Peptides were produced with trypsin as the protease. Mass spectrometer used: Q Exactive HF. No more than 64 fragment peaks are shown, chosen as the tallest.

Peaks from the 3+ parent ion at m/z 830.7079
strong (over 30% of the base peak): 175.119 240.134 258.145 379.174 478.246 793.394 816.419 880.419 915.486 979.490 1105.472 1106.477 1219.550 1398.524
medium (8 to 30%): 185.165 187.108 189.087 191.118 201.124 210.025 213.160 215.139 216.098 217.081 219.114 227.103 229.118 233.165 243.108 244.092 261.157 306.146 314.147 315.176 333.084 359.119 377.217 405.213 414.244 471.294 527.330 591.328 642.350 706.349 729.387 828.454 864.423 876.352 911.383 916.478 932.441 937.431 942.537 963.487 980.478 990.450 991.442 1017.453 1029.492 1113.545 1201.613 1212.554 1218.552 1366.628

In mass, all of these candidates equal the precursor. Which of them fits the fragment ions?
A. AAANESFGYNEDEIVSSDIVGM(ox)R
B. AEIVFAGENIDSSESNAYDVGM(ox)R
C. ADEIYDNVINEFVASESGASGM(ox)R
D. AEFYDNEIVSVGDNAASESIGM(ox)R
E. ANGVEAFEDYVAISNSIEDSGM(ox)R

A; AAANESFGYNEDEIVSSDIVGM(ox)R.

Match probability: 99%
Fragment assignments: y1 175.119, y3-CH4SO 315.176, internal NED 359.119, y3 379.174, y4-CH4SO 414.244, y4 478.246, y5-CH4SO 527.330, y5 591.328, y6 706.349, y7-CH4SO 729.387, y7 793.394, y8-CH4SO 816.419, y8 880.419, b9 911.383, y9-CH4SO 915.486, y9 979.490, y18 2+ 1017.453, b13 1398.524